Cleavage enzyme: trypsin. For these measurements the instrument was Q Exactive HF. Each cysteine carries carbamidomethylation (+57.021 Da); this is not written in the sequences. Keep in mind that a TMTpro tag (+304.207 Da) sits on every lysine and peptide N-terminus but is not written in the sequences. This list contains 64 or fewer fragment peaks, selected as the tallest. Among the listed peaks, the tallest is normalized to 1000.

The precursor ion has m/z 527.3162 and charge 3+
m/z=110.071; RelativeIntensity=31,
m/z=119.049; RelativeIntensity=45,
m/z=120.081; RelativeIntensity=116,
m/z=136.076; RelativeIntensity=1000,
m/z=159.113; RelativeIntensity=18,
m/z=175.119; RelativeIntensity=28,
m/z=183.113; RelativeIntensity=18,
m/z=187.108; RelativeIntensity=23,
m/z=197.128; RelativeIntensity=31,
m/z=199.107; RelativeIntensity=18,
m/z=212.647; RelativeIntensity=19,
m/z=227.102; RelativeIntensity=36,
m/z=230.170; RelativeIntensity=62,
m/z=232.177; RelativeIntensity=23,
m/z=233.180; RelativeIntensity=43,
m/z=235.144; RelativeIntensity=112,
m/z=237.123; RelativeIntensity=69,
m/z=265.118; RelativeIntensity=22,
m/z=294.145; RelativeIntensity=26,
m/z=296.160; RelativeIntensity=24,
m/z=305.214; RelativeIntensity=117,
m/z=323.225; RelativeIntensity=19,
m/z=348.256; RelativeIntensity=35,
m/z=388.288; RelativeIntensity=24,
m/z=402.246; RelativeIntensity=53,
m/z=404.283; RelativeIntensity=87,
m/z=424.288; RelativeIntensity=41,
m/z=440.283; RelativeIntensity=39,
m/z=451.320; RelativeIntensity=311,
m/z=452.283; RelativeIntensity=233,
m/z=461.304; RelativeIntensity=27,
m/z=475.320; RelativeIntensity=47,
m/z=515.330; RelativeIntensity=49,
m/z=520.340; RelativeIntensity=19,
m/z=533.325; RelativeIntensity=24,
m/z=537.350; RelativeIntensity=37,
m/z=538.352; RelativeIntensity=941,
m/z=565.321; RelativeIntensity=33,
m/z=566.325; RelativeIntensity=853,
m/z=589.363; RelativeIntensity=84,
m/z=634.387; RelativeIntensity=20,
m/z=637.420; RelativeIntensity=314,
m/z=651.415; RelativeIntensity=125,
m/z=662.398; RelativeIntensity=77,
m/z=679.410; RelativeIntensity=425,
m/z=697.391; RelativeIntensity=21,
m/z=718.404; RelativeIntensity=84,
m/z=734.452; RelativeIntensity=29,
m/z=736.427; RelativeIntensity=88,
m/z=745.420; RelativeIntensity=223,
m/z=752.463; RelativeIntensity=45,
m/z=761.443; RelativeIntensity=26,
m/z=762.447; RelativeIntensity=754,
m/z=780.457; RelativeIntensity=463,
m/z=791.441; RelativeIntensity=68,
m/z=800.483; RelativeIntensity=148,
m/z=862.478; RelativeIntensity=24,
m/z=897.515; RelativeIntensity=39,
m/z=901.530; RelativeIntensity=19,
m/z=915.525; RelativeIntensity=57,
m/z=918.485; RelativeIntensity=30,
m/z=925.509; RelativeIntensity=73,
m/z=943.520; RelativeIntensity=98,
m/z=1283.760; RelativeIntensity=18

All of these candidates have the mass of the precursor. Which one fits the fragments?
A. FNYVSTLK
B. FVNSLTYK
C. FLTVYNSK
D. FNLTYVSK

The answer is D.

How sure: high
Fragment annotation:
ion	m/z
y1+	451.320
y2+	538.352
y3+	637.420
y4+	800.483
y5+	901.530
b1+	452.283
b2+	566.325
b3+	679.410
b4+	780.457
b5+	943.520
y2-H2O+	520.340
b4-H2O+	762.447
b5-H2O+	925.509
a1+	424.288
a3+	651.415
a4+	752.463
a5+	915.525
int VS-CO	159.113
int VS	187.108
int TY-CO	237.123
int TY	265.118
Imm-F	120.081
Imm-Y	136.076
intact tag	305.214
Another precursor seems to contribute: VANEAEFILNR (3+, m/z 527.30): y1+ 175.119, y3+ 402.246, b2+ 475.320, y4+ 515.330, b3+ 589.363, y5+ 662.398, b4+ 718.404, y6+ 791.441, y7+ 862.478, b6+ 918.485